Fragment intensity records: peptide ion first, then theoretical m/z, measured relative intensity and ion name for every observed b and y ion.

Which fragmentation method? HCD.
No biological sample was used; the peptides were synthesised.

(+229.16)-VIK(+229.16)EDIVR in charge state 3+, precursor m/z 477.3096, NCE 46
175.119 = 100 = y1
274.187 = 11 = y2
329.239 = 38 = b1
387.271 = 58 = y3
400.294 = 15 = b3²⁺
442.323 = 20 = b2
464.815 = 12 = b4²⁺
494.803 = 2 = y6²⁺
502.298 = 15 = y4
522.329 = 92 = b5²⁺
551.345 = 4 = y7²⁺
578.871 = 1 = b6²⁺
631.341 = 7 = y5
1043.650 = 3 = b5

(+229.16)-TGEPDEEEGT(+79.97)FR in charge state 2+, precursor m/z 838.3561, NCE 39
175.119 = 52 = y1
322.187 = 52 = y2
331.218 = 30 = b1
388.239 = 18 = b2
517.282 = 100 = b3
614.335 = 5 = b4
729.362 = 58 = b5
858.404 = 21 = b6
987.447 = 28 = b7
1116.489 = 16 = b8
1173.511 = 7 = b9

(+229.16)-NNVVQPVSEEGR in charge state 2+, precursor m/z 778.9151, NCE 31
175.119 = 15 = y1
232.140 = 47 = y2
344.213 = 22 = b1
361.183 = 26 = y3
458.256 = 27 = b2
490.226 = 2 = y4
557.324 = 52 = b3
577.258 = 12 = y5
656.393 = 57 = b4
773.379 = 69 = y7
784.451 = 100 = b5
901.437 = 33 = y8
980.573 = 22 = b7
1000.506 = 50 = y9
1067.605 = 7 = b8
1099.574 = 17 = y10
1196.647 = 19 = b9
1213.617 = 24 = y11
1325.690 = 21 = b10
1382.711 = 10 = b11

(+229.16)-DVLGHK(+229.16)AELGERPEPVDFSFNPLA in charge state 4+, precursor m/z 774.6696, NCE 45
203.139 = 23 = y2
300.192 = 48 = y3
345.197 = 100 = b1
370.234 = 10 = b6³⁺
376.219 = 5 = b5²⁺
393.913 = 5 = b7³⁺
414.235 = 2 = y4
436.927 = 12 = b8³⁺
444.266 = 49 = b2
474.622 = 3 = b9³⁺
536.643 = 2 = b11³⁺
554.848 = 23 = b6²⁺
557.350 = 28 = b3
588.677 = 7 = b12³⁺
590.366 = 13 = b7²⁺
614.371 = 32 = b4
654.887 = 20 = b8²⁺
664.042 = 24 = b14³⁺
696.393 = 6 = b15³⁺
711.429 = 11 = b9²⁺
729.416 = 5 = b16³⁺
739.940 = 4 = b10²⁺
751.430 = 10 = b5
767.758 = 85 = b17³⁺
804.461 = 12 = b11²⁺
816.781 = 5 = b18³⁺
845.792 = 3 = b19³⁺
882.512 = 3 = b12²⁺
932.829 = 2 = b21³⁺
994.492 = 3 = y18²⁺
995.560 = 5 = b14²⁺
1151.134 = 9 = b17²⁺

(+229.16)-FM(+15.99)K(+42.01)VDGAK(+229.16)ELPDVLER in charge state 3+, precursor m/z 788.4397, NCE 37
175.119 = 43 = y1
304.162 = 3 = y2
377.239 = 18 = b1
417.246 = 4 = y3
516.314 = 69 = y4
524.274 = 3 = b2
664.393 = 7 = y9²⁺
694.380 = 4 = b3
697.399 = 2 = b8²⁺
699.911 = 5 = y10²⁺
728.422 = 100 = y11²⁺
761.921 = 10 = b9²⁺
785.936 = 9 = y12²⁺
818.463 = 7 = b10²⁺
835.470 = 5 = y13²⁺
841.478 = 13 = y7
908.475 = 8 = b5
920.523 = 8 = y14²⁺
924.503 = 12 = b12²⁺
970.520 = 6 = y8
974.037 = 3 = b13²⁺
1095.100 = 3 = b15²⁺

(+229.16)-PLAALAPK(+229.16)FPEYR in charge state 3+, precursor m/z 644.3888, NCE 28
175.119 = 17 = y1
338.182 = 100 = y2
440.307 = 5 = b2
511.344 = 6 = b3
564.278 = 5 = y4
582.381 = 10 = b4
583.332 = 24 = y7²⁺
610.910 = 10 = b8²⁺
618.851 = 9 = y8²⁺
675.393 = 5 = y9²⁺
684.444 = 18 = b9²⁺
695.465 = 9 = b5
710.911 = 6 = y10²⁺
746.430 = 6 = y11²⁺
766.502 = 10 = b6
797.492 = 83 = b11²⁺
802.972 = 3 = y12²⁺
879.024 = 9 = b12²⁺
1165.657 = 3 = y7

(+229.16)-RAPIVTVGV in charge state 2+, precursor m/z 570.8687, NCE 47
118.086 = 36 = y1
175.108 = 59 = y2
274.176 = 4 = y3
334.226 = 100 = b4²⁺
383.760 = 83 = b5²⁺
386.271 = 73 = b1
434.284 = 43 = b6²⁺
457.308 = 22 = b2
483.819 = 4 = b7²⁺
512.329 = 4 = b8²⁺
554.361 = 16 = b3
667.445 = 67 = b4
766.514 = 24 = b5
867.561 = 14 = b6
966.630 = 1 = b7

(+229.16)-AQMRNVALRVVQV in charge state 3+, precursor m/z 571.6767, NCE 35
118.086 = 33 = y1
246.145 = 22 = y2
301.207 = 28 = b1
358.707 = 100 = b4²⁺
415.729 = 39 = b5²⁺
429.266 = 61 = b2
465.263 = 17 = b6²⁺
500.782 = 83 = b7²⁺
557.324 = 33 = b8²⁺
560.306 = 50 = b3
600.383 = 17 = y5
684.908 = 17 = b10²⁺
706.911 = 17 = y12²⁺
713.467 = 33 = y6
784.504 = 78 = y7
883.572 = 44 = y8
997.615 = 61 = y9

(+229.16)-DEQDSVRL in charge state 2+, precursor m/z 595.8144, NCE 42
132.102 = 4 = y1
288.203 = 11 = y2
345.197 = 34 = b1
387.271 = 6 = y3
474.240 = 26 = b2
474.303 = 62 = y4
530.267 = 11 = b7²⁺
589.330 = 4 = y5
602.298 = 26 = b3
717.325 = 100 = b4
804.357 = 49 = b5
846.432 = 28 = y7
903.426 = 11 = b6

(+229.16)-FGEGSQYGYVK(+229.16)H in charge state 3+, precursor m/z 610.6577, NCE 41
156.077 = 87 = y1
257.171 = 13 = y2²⁺
306.705 = 7 = y3²⁺
377.239 = 26 = b1
388.237 = 3 = y4²⁺
416.748 = 5 = y5²⁺
434.260 = 31 = b2
498.279 = 2 = y6²⁺
513.335 = 94 = y2
562.309 = 4 = y7²⁺
563.303 = 73 = b3
612.403 = 36 = y3
620.324 = 93 = b4
707.356 = 77 = b5
775.466 = 15 = y4
832.488 = 39 = y5
835.415 = 100 = b6
995.551 = 10 = y6
998.478 = 19 = b7
1055.500 = 43 = b8
1218.563 = 9 = b9
1317.631 = 3 = b10

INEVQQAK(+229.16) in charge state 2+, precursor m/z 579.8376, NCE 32
228.134 = 49 = b2
352.219 = 5 = y4²⁺
357.177 = 86 = b3
376.276 = 42 = y1
447.313 = 65 = y2
456.245 = 17 = b4
575.371 = 70 = y3
703.430 = 100 = y4
802.498 = 28 = y5
931.541 = 11 = y6

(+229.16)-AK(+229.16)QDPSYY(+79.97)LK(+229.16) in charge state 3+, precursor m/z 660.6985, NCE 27
376.276 = 1 = y1
451.279 = 100 = b4²⁺
540.272 = 2 = y6²⁺
543.321 = 2 = b6²⁺
624.853 = 1 = b7²⁺
1079.538 = 18 = y6